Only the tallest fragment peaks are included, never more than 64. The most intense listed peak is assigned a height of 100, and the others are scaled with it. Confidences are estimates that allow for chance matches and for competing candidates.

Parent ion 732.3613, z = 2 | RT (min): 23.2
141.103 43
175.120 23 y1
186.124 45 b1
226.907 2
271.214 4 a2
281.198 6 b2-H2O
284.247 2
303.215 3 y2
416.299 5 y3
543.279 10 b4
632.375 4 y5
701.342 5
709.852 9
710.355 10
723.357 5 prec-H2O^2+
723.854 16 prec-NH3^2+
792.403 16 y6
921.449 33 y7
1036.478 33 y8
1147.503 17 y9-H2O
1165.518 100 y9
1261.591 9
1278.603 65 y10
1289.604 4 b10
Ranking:
1. (+57.02)-KLEDEC(+57.02)SELKR	85%
Modifications: carbamidomethylation on the N-terminus and carbamidomethylation on C6
Formula: C59H102N18O23S
Precursor mass error: -0.4 ppm
Share of listed intensity explained: 83%
Bonds covered: 9 of 10
Precursor neutral mass: 1462.708 Da
Residues whose order the peaks leave open: S7-E8

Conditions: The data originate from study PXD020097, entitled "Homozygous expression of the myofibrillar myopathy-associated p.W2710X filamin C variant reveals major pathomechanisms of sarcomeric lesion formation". Organism: Mus musculus. Experimental condition: material: soleus muscle fiber sarcoplasm, laser-microdissected; extract: tryptic digest. The digestion used trypsin. Recorded on Q Exactive.